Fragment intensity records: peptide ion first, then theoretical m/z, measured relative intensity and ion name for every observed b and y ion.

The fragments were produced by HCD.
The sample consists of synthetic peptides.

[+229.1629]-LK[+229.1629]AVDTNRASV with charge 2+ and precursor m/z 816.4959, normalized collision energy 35
343.25,"90" [b1]
493.33,"130" [b5++]
543.85,"20" [b6++]
546.30,"30" [y5]
600.87,"40" [b7++]
645.37,"90" [y10++]
647.35,"999" [y6]
678.92,"320" [b8++]
700.51,"90" [b2]
714.44,"80" [b9++]
757.96,"140" [b10++]
762.37,"90" [y7]
771.55,"70" [b3]
861.44,"50" [y8]
870.62,"90" [b4]
932.48,"110" [y9]
985.64,"709" [b5]
1200.74,"30" [b7]
1289.74,"60" [y10]

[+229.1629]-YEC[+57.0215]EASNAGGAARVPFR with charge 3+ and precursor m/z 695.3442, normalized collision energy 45
175.12,"999" [y1]
210.12,"80" [y3++]
322.19,"60" [y2]
337.71,"10" [y5++]
373.23,"20" [y6++]
393.23,"370" [b1]
408.75,"20" [y7++]
419.24,"559" [y3]
437.26,"30" [y8++]
465.77,"20" [y9++]
501.29,"120" [y10++]
518.31,"270" [y4]
522.28,"749" [b2]
558.31,"20" [y11++]
601.82,"40" [y12++]
637.34,"80" [y13++]
682.31,"609" [b3]
701.86,"20" [y14++]
745.45,"10" [y6]
781.88,"60" [y15++]
783.86,"40" [b13++]
811.35,"909" [b4]
873.51,"20" [y8]
882.39,"360" [b5]
930.53,"50" [y9]
955.46,"30" [b16++]
969.42,"160" [b6]
1001.56,"50" [y10]
1083.46,"90" [b7]
1115.61,"20" [y11]
1154.50,"20" [b8]
1202.64,"30" [y12]
1211.52,"30" [b9]
1268.54,"20" [b10]
1273.68,"20" [y13]

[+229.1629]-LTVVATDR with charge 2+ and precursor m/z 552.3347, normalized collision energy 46
175.12,"999" [y1]
290.15,"60" [y2]
343.25,"200" [b1]
391.19,"40" [y3]
444.30,"330" [b2]
462.23,"50" [y4]
543.37,"340" [b3]
561.30,"40" [y5]
642.44,"120" [b4]
660.37,"30" [y6]
713.48,"30" [b5]
761.42,"50" [y7]

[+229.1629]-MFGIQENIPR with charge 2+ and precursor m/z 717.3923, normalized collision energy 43
175.12,"457" [y1]
272.17,"999" [y2]
361.21,"797" [b1]
385.26,"181" [y3]
499.30,"446" [y4]
508.28,"287" [b2]
537.29,"32" [y9++]
565.30,"850" [b3]
628.34,"74" [y5]
678.38,"563" [b4]
756.40,"85" [y6]
806.44,"287" [b5]
869.48,"32" [y7]
926.51,"138" [y8]
935.49,"234" [b6]
1049.53,"234" [b7]
1073.57,"181" [y9]
1162.61,"21" [b8]

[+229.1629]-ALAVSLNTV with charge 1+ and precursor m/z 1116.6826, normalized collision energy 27
301.21,"140" [b1]
333.18,"10" [y3]
414.29,"260" [b2]
485.33,"559" [b3]
533.29,"10" [y5]
584.40,"999" [b4]
632.36,"10" [y6]
671.43,"569" [b5]
703.40,"10" [y7]
784.51,"480" [b6]
816.48,"20" [y8]
898.56,"470" [b7]
999.60,"380" [b8]

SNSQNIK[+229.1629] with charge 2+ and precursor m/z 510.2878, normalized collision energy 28
202.08,"260" [b2]
289.11,"120" [b3]
366.23,"80" [y4++]
376.28,"999" [y1]
409.75,"140" [y5++]
417.17,"70" [b4]
489.36,"330" [y2]
603.40,"589" [y3]
644.30,"80" [b6]
731.46,"130" [y4]
818.49,"130" [y5]

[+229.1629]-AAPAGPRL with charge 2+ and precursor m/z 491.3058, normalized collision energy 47
132.10,"40" [y1]
288.20,"10" [y2]
301.21,"559" [b1]
305.69,"20" [y6++]
372.24,"999" [b2]
385.26,"50" [y3]
425.76,"40" [b7++]
442.28,"60" [y4]
469.30,"140" [b3]
540.33,"390" [b4]
597.36,"559" [b5]
610.37,"160" [y6]
681.40,"100" [y7]

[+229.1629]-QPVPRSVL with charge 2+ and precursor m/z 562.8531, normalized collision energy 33
132.10,"30" [y1]
231.17,"50" [y2]
358.23,"999" [b1]
404.26,"250" [b5++]
447.77,"120" [b6++]
455.28,"40" [b2]
474.30,"10" [y4]
497.31,"160" [b7++]
571.36,"130" [y5]
670.42,"20" [y6]
767.48,"929" [y7]

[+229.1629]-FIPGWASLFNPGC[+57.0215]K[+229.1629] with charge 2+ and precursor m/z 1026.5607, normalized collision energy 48
376.28,"90" [y1]
377.24,"999" [b1]
490.32,"190" [b2]
536.31,"40" [y2]
593.33,"40" [y3]
644.40,"40" [b4]
690.38,"160" [y4]
804.42,"20" [y5]
830.48,"10" [b5]

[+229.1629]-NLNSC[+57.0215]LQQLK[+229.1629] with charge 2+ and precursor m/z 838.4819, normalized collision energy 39
344.21,"999" [b1]
376.28,"849" [y1]
457.30,"360" [b2]
489.36,"400" [y2]
571.34,"350" [b3]
617.42,"270" [y3]
658.37,"170" [b4]
745.48,"180" [y4]
818.40,"320" [b5]
858.56,"100" [y5]
931.49,"170" [b6]
1018.59,"60" [y6]
1059.55,"200" [b7]
1105.62,"80" [y7]
1187.60,"120" [b8]
1219.67,"60" [y8]
1300.69,"40" [b9]
1332.75,"30" [y9]

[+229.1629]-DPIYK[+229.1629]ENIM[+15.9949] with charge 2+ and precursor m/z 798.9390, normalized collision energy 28
166.05,"33" [y1]
279.14,"33" [y2]
345.20,"999" [b1]
442.25,"17" [b2]
538.33,"117" [b5++]
555.33,"67" [b3]
602.85,"233" [b6++]
626.84,"117" [y8++]
659.87,"566" [b7++]
716.42,"982" [b8++]
718.40,"83" [b4]
879.48,"50" [y5]
1042.54,"33" [y6]
1252.68,"266" [y8]

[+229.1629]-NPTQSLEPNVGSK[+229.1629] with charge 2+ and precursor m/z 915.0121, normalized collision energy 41
344.21,"999" [b1]
376.28,"250" [y1]
441.27,"90" [b2]
463.31,"180" [y2]
520.33,"480" [y3]
542.31,"170" [b3]
619.40,"200" [y4]
670.37,"220" [b4]
733.44,"80" [y5]
757.40,"330" [b5]
830.49,"779" [y6]
870.49,"140" [b6]
959.54,"100" [y7]
999.53,"200" [b7]
1072.62,"40" [y8]
1096.58,"10" [b8]
1159.65,"50" [y9]
1210.63,"30" [b9]
1287.71,"10" [y10]
1485.81,"20" [y12]

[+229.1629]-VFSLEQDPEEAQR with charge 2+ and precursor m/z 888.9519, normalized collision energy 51
175.12,"969" [y1]
303.18,"110" [y2]
329.24,"999" [b1]
374.21,"310" [y3]
476.31,"430" [b2]
503.26,"160" [y4]
563.34,"460" [b3]
632.30,"20" [y5]
676.42,"110" [b4]
729.35,"260" [y6]
805.47,"70" [b5]
933.52,"10" [b6]
1048.55,"20" [b7]